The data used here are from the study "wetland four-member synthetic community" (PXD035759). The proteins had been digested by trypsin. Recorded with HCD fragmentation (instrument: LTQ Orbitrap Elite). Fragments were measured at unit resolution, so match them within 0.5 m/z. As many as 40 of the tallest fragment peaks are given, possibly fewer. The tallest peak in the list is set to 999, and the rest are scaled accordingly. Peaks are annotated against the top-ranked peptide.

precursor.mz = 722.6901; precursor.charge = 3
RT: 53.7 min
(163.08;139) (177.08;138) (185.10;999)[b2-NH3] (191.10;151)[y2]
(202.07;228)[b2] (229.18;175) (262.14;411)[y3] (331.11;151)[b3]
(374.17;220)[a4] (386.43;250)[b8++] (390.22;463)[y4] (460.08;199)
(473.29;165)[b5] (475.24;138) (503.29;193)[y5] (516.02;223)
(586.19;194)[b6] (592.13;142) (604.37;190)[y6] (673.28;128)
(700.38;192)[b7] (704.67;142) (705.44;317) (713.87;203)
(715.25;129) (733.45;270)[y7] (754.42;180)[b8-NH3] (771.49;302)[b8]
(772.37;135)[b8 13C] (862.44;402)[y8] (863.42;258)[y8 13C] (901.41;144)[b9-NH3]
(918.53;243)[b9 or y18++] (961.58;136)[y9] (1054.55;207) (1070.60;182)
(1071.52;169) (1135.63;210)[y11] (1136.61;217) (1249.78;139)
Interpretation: NSEAALNAFISSVEETLKAGD, confident, 99%
PTMs: none
Elemental formula: C92H148N24O36
Calculated monoisotopic mass: 2165.0488 Da
Precursor mass error: -0.2 ppm
Explained intensity: 67%
Bond coverage: 15 of 20
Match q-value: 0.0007
Protein: Histone family protein DNA-binding protein (Ccel_2424, B8I5L8)
Residues: 20-40
Protein's organism: Ruminiclostridium cellulolyticum
Observed mass: 2165.048 Da
Termini: one end was not made by the enzyme
Order not shown by the fragments: N1-S2, F9-I10, G20-D21